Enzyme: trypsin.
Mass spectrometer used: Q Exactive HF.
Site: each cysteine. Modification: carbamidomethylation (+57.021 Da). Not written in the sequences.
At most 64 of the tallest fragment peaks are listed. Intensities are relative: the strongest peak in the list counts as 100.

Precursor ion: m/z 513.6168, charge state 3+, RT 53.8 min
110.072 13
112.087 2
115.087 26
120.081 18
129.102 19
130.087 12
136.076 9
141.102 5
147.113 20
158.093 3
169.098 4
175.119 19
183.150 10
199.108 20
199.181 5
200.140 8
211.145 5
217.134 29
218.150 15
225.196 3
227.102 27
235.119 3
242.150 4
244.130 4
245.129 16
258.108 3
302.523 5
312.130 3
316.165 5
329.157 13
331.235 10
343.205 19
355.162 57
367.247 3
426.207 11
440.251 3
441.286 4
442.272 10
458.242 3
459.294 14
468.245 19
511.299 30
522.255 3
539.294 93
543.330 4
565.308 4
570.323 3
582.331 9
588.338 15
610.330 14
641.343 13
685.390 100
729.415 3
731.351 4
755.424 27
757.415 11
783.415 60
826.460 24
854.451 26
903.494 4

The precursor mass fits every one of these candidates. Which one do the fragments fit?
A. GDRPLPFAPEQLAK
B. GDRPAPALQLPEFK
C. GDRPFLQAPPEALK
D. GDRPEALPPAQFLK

Candidate A: GDRPLPFAPEQLAK. Matched b and y fragment ions: 12 for A, 3 for B, 4 for C and 3 for D.

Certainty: 99%
Ion assignments:
112.087 imm R-NH3
120.081 imm F
129.102 y1-H2O
130.087 y1-NH3
141.102 internal AP-CO
147.113 y1
169.098 internal AP
183.150 internal PL-CO
199.108 internal PE-CO
200.140 y2-H2O
211.145 internal PL
217.134 internal PF-CO
218.150 y2
227.102 internal PE
242.150 internal QL
245.129 internal PF
258.108 internal EQ
312.130 b3-NH3
316.165 internal PFA
329.157 b3
331.235 y3
355.162 internal PEQ
367.247 internal RPL
426.207 b4
441.286 y4-H2O
442.272 y4-NH3
459.294 y4
468.245 internal PEQL
511.299 a5
539.294 b5
570.323 y5-H2O
588.338 y5
685.390 y6
755.424 a7
783.415 b7
826.460 a8
854.451 b8
903.494 y8